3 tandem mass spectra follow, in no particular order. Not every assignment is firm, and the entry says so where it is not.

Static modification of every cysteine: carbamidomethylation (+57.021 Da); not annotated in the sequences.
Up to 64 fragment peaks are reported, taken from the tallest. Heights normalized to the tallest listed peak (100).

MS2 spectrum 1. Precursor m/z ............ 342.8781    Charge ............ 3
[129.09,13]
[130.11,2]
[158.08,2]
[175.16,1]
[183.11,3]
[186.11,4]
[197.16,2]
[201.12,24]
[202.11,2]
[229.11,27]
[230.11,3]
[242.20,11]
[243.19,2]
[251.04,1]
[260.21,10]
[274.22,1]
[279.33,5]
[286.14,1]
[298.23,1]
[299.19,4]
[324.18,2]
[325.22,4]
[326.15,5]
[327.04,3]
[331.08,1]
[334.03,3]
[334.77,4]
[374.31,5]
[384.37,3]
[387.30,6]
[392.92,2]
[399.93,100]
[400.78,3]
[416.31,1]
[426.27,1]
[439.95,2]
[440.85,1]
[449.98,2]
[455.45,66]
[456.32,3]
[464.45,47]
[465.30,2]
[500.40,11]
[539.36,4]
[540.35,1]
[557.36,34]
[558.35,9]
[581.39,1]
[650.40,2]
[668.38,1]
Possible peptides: {"VEIKPAELK": 0.98}
PTMs: none | Precursor error: +0.4 ppm | Source protein: Non-homologous end joining protein Ku (mku, P9WKD9) | Organism: Mycobacterium tuberculosis
Marked peaks:
ion	m/z
y2	260.21
y5	557.36
y5^2+	279.33
y7^2+	399.93
y8^2+	464.45
b2	229.11
b7^2+	384.37
y1-H2O	129.09
y2-H2O	242.20
y8-H2O^2+	455.45
a2	201.12
y5 isotope	558.35

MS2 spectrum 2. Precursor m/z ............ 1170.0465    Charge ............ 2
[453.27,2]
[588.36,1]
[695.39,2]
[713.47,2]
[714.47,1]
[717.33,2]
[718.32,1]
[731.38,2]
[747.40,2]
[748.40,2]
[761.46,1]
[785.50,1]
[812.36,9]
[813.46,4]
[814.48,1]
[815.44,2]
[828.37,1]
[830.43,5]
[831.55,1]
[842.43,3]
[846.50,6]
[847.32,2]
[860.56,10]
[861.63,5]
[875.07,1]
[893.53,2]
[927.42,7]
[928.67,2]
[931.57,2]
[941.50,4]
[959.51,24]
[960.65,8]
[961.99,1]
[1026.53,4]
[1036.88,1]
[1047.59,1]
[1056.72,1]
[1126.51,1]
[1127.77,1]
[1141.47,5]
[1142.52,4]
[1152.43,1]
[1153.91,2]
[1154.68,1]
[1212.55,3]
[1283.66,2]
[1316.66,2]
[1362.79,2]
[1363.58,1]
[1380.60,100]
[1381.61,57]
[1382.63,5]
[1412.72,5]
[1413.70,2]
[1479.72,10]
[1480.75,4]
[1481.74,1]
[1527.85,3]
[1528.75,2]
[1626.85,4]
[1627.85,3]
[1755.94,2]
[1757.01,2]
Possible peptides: {"EIEVLEFVPAADVDPM[Oxidation]MFDR": 0.50, "EIEVLEFVPAADVDPMM[Oxidation]FDR": 0.45}
Source protein: Non-homologous end joining protein Ku (mku, P9WKD9) | Organism: Mycobacterium tuberculosis
Marked peaks for the leading candidate:
ion	m/z
y6	812.36
y7	927.42
y8	1026.53
y9	1141.47
y10	1212.55
y12	1380.60
y13	1479.72
y14	1626.85
b7	860.56
b8	959.51
b13	1412.72
b14	1527.85
y13-H2O^2+	731.38
b7-H2O	842.43
b8-H2O	941.50
y6 isotope	813.46
b7 isotope	861.63
b8 isotope	960.65
y9 isotope	1142.52
y12 isotope	1381.61
b13 isotope	1413.70
y13 isotope	1480.75
b14 isotope	1528.75
y14 isotope	1627.85

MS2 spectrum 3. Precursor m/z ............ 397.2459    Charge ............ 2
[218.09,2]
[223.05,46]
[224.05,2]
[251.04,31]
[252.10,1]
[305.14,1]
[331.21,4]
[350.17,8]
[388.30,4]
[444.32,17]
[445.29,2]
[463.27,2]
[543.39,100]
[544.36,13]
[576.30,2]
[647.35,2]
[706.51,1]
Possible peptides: {"SYVLLAK": 0.99}
PTMs: none | Precursor error: +3.4 ppm | Source protein: Non-homologous end joining protein Ku (mku, P9WKD9) | Organism: Mycobacterium tuberculosis
Marked peaks:
ion	m/z
y2	218.09
y3	331.21
y4	444.32
y5	543.39
b2	251.04
b3	350.17
b4	463.27
b5	576.30
b6	647.35
a2	223.05
precursor-H2O^2+	388.30
y5 isotope	544.36

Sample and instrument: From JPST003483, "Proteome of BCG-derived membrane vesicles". The material is from Mycobacterium tuberculosis variant bovis BCG. Digestion of the proteins employed trypsin. The measurements were made on LTQ Orbitrap Velos Pro. The fragment scans are low resolution (about ±0.5 m/z).